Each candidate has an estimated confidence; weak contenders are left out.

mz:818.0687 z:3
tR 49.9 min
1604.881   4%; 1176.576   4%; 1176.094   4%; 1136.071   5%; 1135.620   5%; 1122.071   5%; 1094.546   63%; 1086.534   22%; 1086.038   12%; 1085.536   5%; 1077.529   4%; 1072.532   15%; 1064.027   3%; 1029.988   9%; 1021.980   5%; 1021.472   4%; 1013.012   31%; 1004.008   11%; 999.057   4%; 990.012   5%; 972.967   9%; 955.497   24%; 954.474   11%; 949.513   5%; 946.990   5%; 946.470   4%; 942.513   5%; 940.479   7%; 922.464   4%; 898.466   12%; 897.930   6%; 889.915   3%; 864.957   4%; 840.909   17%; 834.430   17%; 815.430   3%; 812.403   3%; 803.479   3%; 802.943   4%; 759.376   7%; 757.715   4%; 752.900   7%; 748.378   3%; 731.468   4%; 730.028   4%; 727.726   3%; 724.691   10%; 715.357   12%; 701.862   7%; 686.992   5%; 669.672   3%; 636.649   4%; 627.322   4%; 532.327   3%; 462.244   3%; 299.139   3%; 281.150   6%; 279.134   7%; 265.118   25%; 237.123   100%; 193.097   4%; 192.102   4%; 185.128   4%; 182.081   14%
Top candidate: TYYDNKYGLGGRDRGIDNLVY
Estimated confidence: confident, 99%
Mods: none
Chemical formula: C109H162N30O35
Calculated mass: 2451.1819 Da
Intensity explained: 63%
Bond coverage: 10 of 20
Source protein: Uncharacterized protein (HERILL_LOCUS7870, A0A7R8UQ69)
Stretches of unproven order: T1-Y2, N5-K6, G8-D13, R14-D17
Annotation:
ion	m/z
y1	182.081
a2	237.123
b2	265.118
y2	281.150
y19^3+	730.028
y14^2+	752.900
p-NH3^3+	812.403
y15^2+	834.430
y17-NH3^2+	946.990
y8	949.513
y17^2+	955.497
b17^2+	972.967
y18-H2O^2+	1004.008
y18^2+	1013.012
b18-NH3^2+	1021.472
b18-NH3^2+ isotope	1021.980
b18^2+	1029.988
b19-H2O^2+	1077.529
y19-H2O^2+	1085.536
y19-NH3^2+	1086.038
b19^2+	1086.534
y19^2+	1094.546
b20^2+	1136.071

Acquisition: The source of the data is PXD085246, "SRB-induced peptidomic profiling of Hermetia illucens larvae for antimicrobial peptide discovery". This sample is of Hermetia illucens origin. The sample: material: whole larvae; time: fifth-instar larvae, 24 h after challenge; treatment: untreated control; extract: 8 M urea lysate, ultrafiltration filtrate (peptides). There was no protease digestion in this experiment. Instrument: Q Exactive HF-X; fragmentation: HCD.